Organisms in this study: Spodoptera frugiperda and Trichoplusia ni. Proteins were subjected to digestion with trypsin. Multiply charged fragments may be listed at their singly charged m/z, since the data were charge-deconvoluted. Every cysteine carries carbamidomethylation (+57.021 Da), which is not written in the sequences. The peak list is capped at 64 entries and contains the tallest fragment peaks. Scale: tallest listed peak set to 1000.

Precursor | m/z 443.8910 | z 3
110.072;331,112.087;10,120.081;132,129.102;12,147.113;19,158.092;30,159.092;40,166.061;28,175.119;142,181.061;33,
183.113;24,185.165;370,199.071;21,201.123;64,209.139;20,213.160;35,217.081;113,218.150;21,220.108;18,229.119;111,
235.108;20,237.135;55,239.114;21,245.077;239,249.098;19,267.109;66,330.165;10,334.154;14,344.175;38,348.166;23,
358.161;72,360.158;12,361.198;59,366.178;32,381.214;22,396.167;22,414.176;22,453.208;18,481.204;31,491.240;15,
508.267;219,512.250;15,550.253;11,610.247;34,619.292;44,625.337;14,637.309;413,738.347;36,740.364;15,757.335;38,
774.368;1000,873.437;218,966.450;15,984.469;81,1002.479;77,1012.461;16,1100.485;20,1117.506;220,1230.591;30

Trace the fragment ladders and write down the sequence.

The precursor at m/z 443.8910 with charge 3+ has a neutral mass of 1328.651 Da.

y ions, from the C-terminus, starting at water plus a proton (19.018):
y1 175.119: +156.101 = R
y2 361.198: +186.079 = W
y3 508.267: +147.069 = F
y4 637.309: +129.042 = E
y5 774.368: +137.059 = H
y6 873.437: +99.069 = V
y7 1002.479: +129.042 = E
y8 1117.506: +115.027 = D
y9 1230.591: +113.085 = L/I
What remains between the final y ion and the whole peptide (MH+)? 99.07 = V

The matching peptide is VIDEVHEFWR; 1328.651 Da is its calculated mass. The steps do not tell L from I, so the letters chosen there are not shown by the ladders.

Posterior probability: 0.99
Peak identities: 175.12 is y1 | 361.20 is y2 | 508.27 is y3 | 637.31 is y4 | 774.37 is y5 | 873.44 is y6 | 1002.48 is y7 | 1117.51 is y8 | 1230.59 is y9 | 213.16 is b2 | 158.09 is y1-NH3 | 344.18 is y2-NH3 | 491.24 is y3-NH3 | 757.34 is y5-NH3 | 984.47 is y7-H2O | 1100.49 is y8-NH3 | 550.25 is y8-H2O^2 | 185.17 is a2 | 201.12 is int ID-CO | 209.14 is int VH-CO | 217.08 is int DE-CO | 229.12 is int ID | 237.14 is int VH | 239.11 is int HE-CO | 245.08 is int DE | 249.10 is int HE-H2O | 267.11 is int HE | 334.15 is int FW | 348.17 is int EVH-H2O | 358.16 is int IDE | 366.18 is int EVH | 396.17 is int HEF-H2O | 414.18 is int HEF | 481.20 is int DEVH | 110.07 is H immonium | 112.09 is R-NH3 immonium | 120.08 is F immonium | 159.09 is W immonium